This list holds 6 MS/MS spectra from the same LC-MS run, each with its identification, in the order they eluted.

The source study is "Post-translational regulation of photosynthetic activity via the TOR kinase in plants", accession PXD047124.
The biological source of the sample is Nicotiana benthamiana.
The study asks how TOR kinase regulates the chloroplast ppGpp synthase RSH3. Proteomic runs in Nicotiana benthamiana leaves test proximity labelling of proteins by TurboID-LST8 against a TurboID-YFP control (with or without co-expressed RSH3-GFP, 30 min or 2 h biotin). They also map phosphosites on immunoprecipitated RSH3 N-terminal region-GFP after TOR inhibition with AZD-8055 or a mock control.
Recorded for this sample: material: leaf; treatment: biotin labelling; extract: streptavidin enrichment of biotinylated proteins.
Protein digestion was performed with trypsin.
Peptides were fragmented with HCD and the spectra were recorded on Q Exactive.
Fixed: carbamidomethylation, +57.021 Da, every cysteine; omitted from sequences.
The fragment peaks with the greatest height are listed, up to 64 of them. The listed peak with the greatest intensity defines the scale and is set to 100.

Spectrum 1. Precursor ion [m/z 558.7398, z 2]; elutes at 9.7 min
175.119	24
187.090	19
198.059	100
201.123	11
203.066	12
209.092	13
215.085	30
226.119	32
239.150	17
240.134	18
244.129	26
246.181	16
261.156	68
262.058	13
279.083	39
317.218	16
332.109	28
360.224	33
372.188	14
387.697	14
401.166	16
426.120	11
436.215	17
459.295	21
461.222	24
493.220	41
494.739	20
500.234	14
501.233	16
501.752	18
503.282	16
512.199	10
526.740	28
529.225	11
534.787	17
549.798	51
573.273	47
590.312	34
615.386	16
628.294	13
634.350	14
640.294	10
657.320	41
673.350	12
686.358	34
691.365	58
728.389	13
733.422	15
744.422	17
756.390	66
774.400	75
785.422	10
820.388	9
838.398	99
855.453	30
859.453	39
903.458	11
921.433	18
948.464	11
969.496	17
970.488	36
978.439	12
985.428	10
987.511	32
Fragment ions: 838.40 is y8, 774.40 is y8-CH4SO, 691.37 is y7, 493.22 is y9^2, 279.08 is b2, 590.31 is y6, 215.09 is b2-CH4SO, 526.74 is precursor-CH4SO^2, 461.22 is y9-CH4SO^2, 921.43 is y9-CH4SO, 246.18 is y2, 317.22 is y3, 503.28 is y5, 673.35 is y7-H2O, 426.12 is b3, 985.43 is y9, 820.39 is y8-H2O
Best candidate: MM[Oxidation]M[Oxidation]TSGEAVK
Reliability: 99%
Likely co-fragmented peptide: KQDEGVVVNK, 2+, precursor 558.31. Ions: 261.16 is y2, 360.22 is y3, 372.19 is b3, 459.30 is y4, 501.23 is b4, 615.39 is y6, 657.32 is b6, 744.42 is y7, 756.39 is b7, 855.45 is b8, 859.45 is y8, 969.50 is b9, 987.51 is y9

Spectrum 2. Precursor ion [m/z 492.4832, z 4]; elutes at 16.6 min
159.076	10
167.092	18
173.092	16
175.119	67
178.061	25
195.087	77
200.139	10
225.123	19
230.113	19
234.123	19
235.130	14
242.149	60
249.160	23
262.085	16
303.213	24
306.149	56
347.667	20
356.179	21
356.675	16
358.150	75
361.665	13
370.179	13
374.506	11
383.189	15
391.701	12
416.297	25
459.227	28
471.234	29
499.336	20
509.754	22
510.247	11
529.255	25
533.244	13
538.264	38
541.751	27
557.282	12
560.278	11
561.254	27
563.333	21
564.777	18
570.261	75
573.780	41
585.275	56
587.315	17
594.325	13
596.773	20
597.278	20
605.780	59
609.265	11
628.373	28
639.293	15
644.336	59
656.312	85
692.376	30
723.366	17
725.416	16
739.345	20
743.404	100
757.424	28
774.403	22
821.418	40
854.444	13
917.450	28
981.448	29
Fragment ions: 656.31 is b6, 195.09 is b2, 570.26 is y9^2, 358.15 is b3, 175.12 is y1, 605.78 is y10^2, 585.28 is b5, 573.78 is y10-CH4SO^2, 821.42 is y6, 538.26 is y9-CH4SO^2, 692.38 is y5, 471.23 is b4, 981.45 is y7, 917.45 is y7-CH4SO, 757.42 is y6-CH4SO, 628.37 is y5-CH4SO, 541.75 is y8^2, 561.25 is y9-H2O^2, 416.30 is y3, 303.21 is y2, 509.75 is y8-CH4SO^2, 563.33 is y4, 739.35 is b7-H2O, 596.77 is y10-H2O^2, 597.28 is y10-H2O^2+i, 499.34 is y4-CH4SO, 230.11 is internal TAG, 167.09 is a2, 262.09 is internal TC, 173.09 is internal AT, 639.29 is b6-NH3, 370.18 is b7-H2O^2, 557.28 is a5, 200.14 is y3-NH3^2, 159.08 is internal GT
Best candidate: GHYLNATAGTCEEM[Oxidation]IKR
Reliability: 99%

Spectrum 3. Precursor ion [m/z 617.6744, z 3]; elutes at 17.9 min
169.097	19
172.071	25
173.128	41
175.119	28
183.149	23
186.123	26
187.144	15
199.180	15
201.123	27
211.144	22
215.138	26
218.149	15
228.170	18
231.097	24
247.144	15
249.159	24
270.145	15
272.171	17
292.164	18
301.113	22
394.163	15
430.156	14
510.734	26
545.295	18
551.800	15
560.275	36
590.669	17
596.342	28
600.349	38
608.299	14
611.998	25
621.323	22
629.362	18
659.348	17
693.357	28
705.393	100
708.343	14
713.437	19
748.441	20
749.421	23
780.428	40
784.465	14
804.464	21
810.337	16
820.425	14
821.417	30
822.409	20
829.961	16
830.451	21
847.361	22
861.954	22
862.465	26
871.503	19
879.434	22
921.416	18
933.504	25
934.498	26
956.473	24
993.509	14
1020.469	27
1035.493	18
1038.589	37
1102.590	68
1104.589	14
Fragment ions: 1102.59 is y11, 780.43 is y15^2, 1038.59 is y11-CH4SO, 821.42 is y8, 596.34 is precursor-CH4SO^3, 693.36 is y7, 201.12 is y2-NH3, 934.50 is y9, 612.00 is precursor-NH3^3, 749.42 is b6, 861.95 is y16^2, 621.32 is b5, 292.16 is b2, 629.36 is y7-CH4SO, 829.96 is y16-CH4SO^2, 394.16 is internal YTE, 218.15 is y2, 551.80 is y11^2
Best candidate: KYTEVKPALQAM[Oxidation]VSAAK
Reliability: 99%

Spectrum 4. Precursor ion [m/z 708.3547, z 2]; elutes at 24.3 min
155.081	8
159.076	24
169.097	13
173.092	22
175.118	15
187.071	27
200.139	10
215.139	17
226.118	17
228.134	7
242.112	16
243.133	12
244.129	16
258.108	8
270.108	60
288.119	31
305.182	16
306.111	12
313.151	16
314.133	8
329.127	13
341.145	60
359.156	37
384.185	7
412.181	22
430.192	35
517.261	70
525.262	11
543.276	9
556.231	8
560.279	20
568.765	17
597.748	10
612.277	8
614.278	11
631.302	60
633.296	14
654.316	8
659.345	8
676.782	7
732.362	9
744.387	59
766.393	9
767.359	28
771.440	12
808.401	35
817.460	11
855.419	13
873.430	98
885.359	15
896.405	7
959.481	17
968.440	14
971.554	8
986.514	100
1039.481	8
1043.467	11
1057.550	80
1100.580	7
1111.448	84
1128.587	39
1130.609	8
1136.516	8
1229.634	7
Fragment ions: 986.51 is y9, 873.43 is y8, 1057.55 is y10, 517.26 is y5, 631.30 is y6, 270.11 is b3-H2O, 341.15 is b4-H2O, 744.39 is y7, 1128.59 is y11, 359.16 is b4, 430.19 is b5, 288.12 is b3, 187.07 is b2, 159.08 is a2, 412.18 is b5-H2O, 173.09 is internal AT, 215.14 is internal LE-CO, 226.12 is internal ATA-H2O, 305.18 is y3, 244.13 is internal ATA, 855.42 is y8-H2O, 243.13 is internal LE, 525.26 is b6-H2O, 614.28 is y6-NH3, 200.14 is y2-H2O, 543.28 is b6, 155.08 is internal AT-H2O, 1229.63 is y12, 228.13 is internal IN
Best candidate: DATAALEINPDSAK
Reliability: 99%

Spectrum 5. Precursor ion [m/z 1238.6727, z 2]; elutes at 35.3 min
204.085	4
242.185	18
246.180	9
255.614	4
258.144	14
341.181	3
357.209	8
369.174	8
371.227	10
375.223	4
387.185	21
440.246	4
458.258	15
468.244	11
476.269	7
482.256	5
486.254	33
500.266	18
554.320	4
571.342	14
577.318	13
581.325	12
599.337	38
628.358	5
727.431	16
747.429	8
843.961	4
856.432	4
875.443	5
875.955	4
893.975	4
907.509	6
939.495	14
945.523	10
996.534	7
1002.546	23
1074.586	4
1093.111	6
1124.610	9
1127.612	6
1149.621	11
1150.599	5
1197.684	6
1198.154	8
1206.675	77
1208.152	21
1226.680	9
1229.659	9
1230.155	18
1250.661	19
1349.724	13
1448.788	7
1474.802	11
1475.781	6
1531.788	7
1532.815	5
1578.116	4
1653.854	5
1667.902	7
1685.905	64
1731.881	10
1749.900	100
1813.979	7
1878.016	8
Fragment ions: 1749.90 is y17, 1206.68 is precursor-CH4SO^2, 1685.91 is y17-CH4SO, 599.34 is b6, 486.25 is b5, 1002.55 is y10, 387.19 is b4, 1250.66 is y12, 242.19 is internal LK, 1230.16 is precursor-NH3^2, 727.43 is b7, 458.26 is y4-H2O, 939.50 is y18^2, 258.14 is internal TGV, 571.34 is a6, 1349.72 is y13, 577.32 is y5, 581.33 is b6-H2O, 1149.62 is y11, 468.24 is b5-H2O, 1474.80 is b14, 945.52 is y9, 371.23 is internal TGVL, 1731.88 is y17-H2O, 246.18 is y2, 1229.66 is precursor-H2O^2, 1124.61 is y22^2, 1226.68 is b12, 1878.02 is y18, 369.17 is b4-H2O, 357.21 is y3-H2O, 747.43 is y7, 1448.79 is y14, 476.27 is y4, 1127.61 is b11, 907.51 is y18-CH4SO^2, 875.44 is y17^2, 893.98 is b18^2, 375.22 is y3
Best candidate: VETGVLKPGM[Oxidation]VVTFGPTGLTTEVK
Reliability: 99%

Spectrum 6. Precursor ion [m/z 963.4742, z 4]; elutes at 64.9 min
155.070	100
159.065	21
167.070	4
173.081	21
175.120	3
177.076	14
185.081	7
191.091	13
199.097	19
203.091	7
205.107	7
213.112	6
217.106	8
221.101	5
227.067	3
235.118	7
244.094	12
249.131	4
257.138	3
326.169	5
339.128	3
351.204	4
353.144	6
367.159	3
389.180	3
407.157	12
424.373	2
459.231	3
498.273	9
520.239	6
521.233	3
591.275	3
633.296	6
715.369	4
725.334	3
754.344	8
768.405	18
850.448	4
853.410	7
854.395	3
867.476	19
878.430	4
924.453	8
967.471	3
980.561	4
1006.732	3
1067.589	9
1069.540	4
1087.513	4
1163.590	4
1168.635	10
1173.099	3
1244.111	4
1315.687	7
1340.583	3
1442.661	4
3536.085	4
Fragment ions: 867.48 is y8, 768.41 is y7, 244.09 is b2, 407.16 is b3, 1168.64 is y11, 1067.59 is y10, 498.27 is y4, 754.34 is b6, 924.45 is b8, 853.41 is b7, 520.24 is b4, 326.17 is internal PLD, 351.20 is y3, 980.56 is y9, 715.37 is internal PLDLFE, 850.45 is y8-NH3, 1087.51 is b9, 591.28 is b5, 227.07 is b2-NH3
Best candidate: DQYIAYVAYPLDLFEEGSVTNM[Oxidation]FTSIVGNVFGFK
Reliability: 90%